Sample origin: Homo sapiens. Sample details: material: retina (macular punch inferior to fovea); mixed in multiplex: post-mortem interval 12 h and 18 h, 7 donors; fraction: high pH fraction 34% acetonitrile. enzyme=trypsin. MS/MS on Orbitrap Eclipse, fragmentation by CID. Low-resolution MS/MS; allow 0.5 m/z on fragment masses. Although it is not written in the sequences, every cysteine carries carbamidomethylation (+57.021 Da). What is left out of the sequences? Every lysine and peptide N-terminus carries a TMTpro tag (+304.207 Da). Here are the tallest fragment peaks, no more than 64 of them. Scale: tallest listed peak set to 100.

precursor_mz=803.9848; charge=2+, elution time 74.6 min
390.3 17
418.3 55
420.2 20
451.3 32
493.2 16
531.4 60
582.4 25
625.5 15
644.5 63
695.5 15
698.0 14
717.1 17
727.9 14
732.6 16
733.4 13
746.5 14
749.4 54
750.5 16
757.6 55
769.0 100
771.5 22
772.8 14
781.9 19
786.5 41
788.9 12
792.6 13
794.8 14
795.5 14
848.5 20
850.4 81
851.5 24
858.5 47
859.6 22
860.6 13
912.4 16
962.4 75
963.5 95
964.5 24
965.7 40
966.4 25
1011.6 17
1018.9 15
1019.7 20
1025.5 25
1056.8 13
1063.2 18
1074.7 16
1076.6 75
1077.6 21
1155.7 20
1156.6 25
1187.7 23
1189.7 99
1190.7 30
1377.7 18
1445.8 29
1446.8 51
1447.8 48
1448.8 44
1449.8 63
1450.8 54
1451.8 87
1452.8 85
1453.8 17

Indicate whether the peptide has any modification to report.
No, there is none to report.

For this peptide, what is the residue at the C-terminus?
R, that is, arginine.

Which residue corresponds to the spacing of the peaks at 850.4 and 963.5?
That is a gap of 113.1, so it matches leucine or isoleucine (L/I) (residue mass 113.1).

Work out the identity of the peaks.
y8 at 850.4; y9 +L at 963.5; y10 +I at 1076.6; y11 +L at 1189.7; b1 +L at 418.3; b2 +L at 531.4; b3 +I at 644.5; b4 +L at 757.6; b8 at 1056.8; b9 +V at 1155.7; a1 at 390.3; y8 isotope at 851.5; y9 isotope at 964.5; y10 isotope at 1077.6; y11 isotope at 1190.7

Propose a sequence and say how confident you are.
1) LLILGGANVNYR, very strong, 99%